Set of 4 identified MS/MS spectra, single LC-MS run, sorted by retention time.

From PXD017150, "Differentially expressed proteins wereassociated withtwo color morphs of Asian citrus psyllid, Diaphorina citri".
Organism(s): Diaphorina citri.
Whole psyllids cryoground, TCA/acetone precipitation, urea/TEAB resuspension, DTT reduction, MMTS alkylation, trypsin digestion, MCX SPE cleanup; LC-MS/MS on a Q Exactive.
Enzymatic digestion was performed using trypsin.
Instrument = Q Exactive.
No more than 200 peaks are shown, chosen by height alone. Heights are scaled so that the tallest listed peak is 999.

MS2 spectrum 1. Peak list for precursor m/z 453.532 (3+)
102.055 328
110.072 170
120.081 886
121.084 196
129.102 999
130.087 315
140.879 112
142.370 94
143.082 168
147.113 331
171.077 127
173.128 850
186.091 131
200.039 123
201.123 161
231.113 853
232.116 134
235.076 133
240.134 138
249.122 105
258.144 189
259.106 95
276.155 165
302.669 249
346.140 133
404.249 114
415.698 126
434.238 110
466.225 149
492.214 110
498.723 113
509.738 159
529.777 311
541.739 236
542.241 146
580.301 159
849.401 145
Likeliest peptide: EFSM[Oxidation]EDAEKEK - firm, 99%
Mods: oxidation on M4; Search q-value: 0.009
Annotated peaks: 147.11: y1, 276.16: y2, 404.25: y3, 302.67: y5^2+, 541.74: y9^2+, 129.10: y1-H2O, 130.09: y1-NH3, 258.14: y2-H2O, 415.70: y7-H2O^2+, 509.74: y9-CH4SO^2+, 259.11: b2-H2O, 346.14: b3-H2O, 102.06: a1, 249.12: a2, 120.08: imm F, 121.08: imm F M+1, 542.24: y9^2+ M+1

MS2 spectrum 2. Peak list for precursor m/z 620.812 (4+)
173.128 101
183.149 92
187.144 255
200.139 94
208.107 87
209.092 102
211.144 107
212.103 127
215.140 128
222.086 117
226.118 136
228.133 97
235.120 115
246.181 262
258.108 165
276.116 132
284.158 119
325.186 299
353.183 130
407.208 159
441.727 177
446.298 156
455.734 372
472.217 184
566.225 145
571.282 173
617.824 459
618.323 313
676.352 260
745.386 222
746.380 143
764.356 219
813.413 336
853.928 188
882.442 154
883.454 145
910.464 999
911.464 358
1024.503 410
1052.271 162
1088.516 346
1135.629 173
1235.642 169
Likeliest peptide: SASSTLEVNKNDPLNPHDDTVVK - good, 90%
Mods: none; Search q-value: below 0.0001
Annotated peaks: 246.18: y2, 173.13: y3^2+, 446.30: y4, 676.35: y6, 813.41: y7, 407.21: y7^2+, 910.46: y8, 455.73: y8^2+, 1024.50: y9, 617.82: y11^2+, 215.14: y4-NH3^2+, 183.15: internal-PL-CO, 200.14: internal-LN-CO, 211.14: internal-PL, 212.10: internal-NP, 228.13: internal-LN, 235.12: internal-PH, 325.19: internal-PLN, 472.22: internal-NKND, 618.32: y11^2+ M+1, 911.46: y8 M+1

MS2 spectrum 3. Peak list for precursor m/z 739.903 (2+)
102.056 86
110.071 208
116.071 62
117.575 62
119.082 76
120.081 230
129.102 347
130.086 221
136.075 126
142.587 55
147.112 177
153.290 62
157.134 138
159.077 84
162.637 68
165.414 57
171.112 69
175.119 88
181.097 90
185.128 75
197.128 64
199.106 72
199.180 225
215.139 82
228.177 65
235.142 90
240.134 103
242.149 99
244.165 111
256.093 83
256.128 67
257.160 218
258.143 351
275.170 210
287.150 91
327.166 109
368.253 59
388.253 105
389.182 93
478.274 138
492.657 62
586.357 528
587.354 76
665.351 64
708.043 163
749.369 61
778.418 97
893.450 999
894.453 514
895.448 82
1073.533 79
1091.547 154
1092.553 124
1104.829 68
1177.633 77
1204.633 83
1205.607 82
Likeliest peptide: FRDFVLDPTIQK - firm, 99%
Mods: none; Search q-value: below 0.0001
Annotated peaks: 147.11: y1, 275.17: y2, 388.25: y3, 586.36: y5, 778.42: b6, 893.45: b7, 1091.55: b9, 1204.63: b10, 129.10: y1-H2O, 130.09: y1-NH3, 257.16: y2-H2O, 258.14: y2-NH3, 287.15: b2-NH3, 1073.53: b9-H2O, 171.11: internal-PT-CO, 181.10: internal-PT-H2O, 197.13: internal-TI-H2O, 199.11: internal-PT, 215.14: internal-TI, 242.15: internal-IQ, 120.08: imm F, 894.45: b7 M+1, 895.45: b7 M+2, 1092.55: b9 M+1

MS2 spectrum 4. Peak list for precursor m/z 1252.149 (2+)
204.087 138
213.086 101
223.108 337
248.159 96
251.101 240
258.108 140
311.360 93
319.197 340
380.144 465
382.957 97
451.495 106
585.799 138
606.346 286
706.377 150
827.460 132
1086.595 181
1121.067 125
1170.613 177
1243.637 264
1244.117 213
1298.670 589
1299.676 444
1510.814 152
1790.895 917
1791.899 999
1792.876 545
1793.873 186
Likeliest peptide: KIQTIENDLDQTQEQLTSVATK - good, 90%
Mods: none; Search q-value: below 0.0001
Annotated peaks: 248.16: y2, 319.20: y3, 606.35: y6, 1790.90: y16, 827.46: b7, 1170.61: b10, 1298.67: b11, 1086.60: y10-H2O, 1243.64: precursor-NH3^2+, 258.11: internal-QE, 1299.68: b11 M+1, 1791.90: y16 M+1